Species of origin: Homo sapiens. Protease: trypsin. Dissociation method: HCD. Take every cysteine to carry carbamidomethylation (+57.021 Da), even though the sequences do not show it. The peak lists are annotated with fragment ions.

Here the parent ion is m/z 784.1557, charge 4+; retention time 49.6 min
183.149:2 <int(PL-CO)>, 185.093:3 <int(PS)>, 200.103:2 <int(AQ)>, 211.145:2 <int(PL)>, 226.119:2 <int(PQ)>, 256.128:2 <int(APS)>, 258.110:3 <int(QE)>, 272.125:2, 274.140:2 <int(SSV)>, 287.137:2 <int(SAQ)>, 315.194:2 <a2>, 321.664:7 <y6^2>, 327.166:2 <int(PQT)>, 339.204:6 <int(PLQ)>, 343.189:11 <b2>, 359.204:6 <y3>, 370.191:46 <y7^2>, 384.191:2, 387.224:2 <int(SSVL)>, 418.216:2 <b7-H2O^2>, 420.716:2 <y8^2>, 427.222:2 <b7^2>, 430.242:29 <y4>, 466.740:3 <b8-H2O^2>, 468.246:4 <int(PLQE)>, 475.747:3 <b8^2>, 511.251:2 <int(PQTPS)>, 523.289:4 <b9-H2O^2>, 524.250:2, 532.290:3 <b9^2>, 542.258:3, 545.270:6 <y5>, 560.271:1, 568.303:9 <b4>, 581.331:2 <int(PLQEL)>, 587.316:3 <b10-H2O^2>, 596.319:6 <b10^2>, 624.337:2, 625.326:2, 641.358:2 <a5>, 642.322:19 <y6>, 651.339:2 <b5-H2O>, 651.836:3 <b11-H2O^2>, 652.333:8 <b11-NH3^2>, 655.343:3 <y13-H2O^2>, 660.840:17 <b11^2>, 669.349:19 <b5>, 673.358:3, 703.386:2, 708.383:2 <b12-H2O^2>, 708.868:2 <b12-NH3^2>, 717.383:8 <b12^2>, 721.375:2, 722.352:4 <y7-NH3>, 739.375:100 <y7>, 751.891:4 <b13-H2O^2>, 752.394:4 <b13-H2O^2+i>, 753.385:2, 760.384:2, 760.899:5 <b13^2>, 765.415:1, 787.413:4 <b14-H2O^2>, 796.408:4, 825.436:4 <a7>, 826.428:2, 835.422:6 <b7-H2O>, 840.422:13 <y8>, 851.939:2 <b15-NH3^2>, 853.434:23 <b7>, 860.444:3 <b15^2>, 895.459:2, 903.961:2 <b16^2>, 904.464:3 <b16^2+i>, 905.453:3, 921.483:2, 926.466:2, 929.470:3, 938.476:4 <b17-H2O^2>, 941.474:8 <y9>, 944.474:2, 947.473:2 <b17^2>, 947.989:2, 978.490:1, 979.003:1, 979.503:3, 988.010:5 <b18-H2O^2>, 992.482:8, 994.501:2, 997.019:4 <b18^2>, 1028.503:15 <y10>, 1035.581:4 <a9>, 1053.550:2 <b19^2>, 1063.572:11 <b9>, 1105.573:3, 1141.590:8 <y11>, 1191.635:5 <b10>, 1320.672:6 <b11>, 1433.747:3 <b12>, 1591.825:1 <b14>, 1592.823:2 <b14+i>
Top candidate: RWPQTPSPLQELSAQSSVLSTTPPDAPSR [confident]
Precursor mass error: +3.1 ppm
Bond coverage: 23 of 28
Protein match: Amphoterin-induced protein 3 (AMIGO3, Q86WK7)
Residues: 418-446
Taxon: Homo sapiens
Neutral mass: 3132.594 Da
Residues whose order the peaks leave open: R1-W2, P3-Q4, P6-S7, P27-R29